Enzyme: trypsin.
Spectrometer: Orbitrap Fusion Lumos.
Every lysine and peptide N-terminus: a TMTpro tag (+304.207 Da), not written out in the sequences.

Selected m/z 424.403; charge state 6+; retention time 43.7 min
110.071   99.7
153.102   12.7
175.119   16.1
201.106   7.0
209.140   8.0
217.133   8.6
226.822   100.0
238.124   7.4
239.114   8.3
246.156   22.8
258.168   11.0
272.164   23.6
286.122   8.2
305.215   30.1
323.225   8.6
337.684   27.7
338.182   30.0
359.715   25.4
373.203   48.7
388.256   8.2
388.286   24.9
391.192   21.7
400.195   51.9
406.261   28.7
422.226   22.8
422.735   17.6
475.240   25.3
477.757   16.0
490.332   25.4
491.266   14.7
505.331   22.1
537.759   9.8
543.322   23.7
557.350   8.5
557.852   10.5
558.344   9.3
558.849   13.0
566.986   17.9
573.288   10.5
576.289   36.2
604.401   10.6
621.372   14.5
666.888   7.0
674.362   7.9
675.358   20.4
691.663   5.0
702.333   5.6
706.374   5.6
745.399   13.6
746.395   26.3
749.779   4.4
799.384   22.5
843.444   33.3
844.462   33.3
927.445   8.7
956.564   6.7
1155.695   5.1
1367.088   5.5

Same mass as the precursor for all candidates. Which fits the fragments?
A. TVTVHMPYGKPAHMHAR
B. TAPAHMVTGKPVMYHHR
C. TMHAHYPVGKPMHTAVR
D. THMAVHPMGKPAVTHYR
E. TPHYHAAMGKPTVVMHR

D, THMAVHPMGKPAVTHYR.

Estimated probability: 0.99
Fragment assignments: 110.071 immonium H, 373.203 b4++, 576.289 y4, 844.462 b5, 843.444 y7, 305.215 intact tag, 338.182 y2, 406.261 b1, 337.684 b3++, 746.395 y6, 490.332 internal-GK, 475.240 y3, 543.322 b2, 272.164 b2++, 422.226 y7++, 675.358 y5, 566.986 b10+++, 422.735 b5++, 175.119 y1, 491.266 b6++, 621.372 internal-MGK, 745.399 b4, 239.114 internal-TH, 286.122 internal-PMG, 674.362 b3, 238.124 y3++, 666.888 y9++